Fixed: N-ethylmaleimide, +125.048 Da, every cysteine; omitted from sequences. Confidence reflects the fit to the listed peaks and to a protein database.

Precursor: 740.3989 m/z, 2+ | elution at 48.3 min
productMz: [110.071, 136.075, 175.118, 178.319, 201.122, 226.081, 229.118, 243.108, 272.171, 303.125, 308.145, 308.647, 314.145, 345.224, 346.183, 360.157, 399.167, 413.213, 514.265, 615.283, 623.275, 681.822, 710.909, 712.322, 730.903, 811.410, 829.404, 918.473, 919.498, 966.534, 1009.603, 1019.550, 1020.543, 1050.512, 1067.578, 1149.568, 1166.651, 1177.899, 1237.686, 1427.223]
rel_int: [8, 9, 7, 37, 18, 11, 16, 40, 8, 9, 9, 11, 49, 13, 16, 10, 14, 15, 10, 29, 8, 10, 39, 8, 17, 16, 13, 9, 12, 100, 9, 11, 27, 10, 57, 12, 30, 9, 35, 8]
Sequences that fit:
1. NQAVTPPVAAAN(deam)GLR, fairly confident
Modified residues: deamidation on N12 | Elemental formula: C63H106N20O21 | Explained intensity: 53% | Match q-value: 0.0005 | Organism: Rhodotorula toruloides | Order not fixed by the main ion series: N1-Q2, P6-A11, G13-L14
Peaks accounted for: y1 = 175.118, y3 = 345.224, y10 = 966.534, y11 = 1067.578, y12 = 1166.651, y13 = 1237.686, b2 = 243.108, b3 = 314.145, b4 = 413.213, b5 = 514.265, b11 = 1020.543, b2-NH3 = 226.081, VT internal = 201.122

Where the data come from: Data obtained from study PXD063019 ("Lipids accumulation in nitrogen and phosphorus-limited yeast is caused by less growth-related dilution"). The study covers Yarrowia lipolytica and Rhodotorula toruloides. The sample: strain: IFO0880; material: cells; method: label-free data-dependent acquisition, Orbitrap Fusion Lumos. The proteins were cleaved with trypsin. Fragmentation | HCD.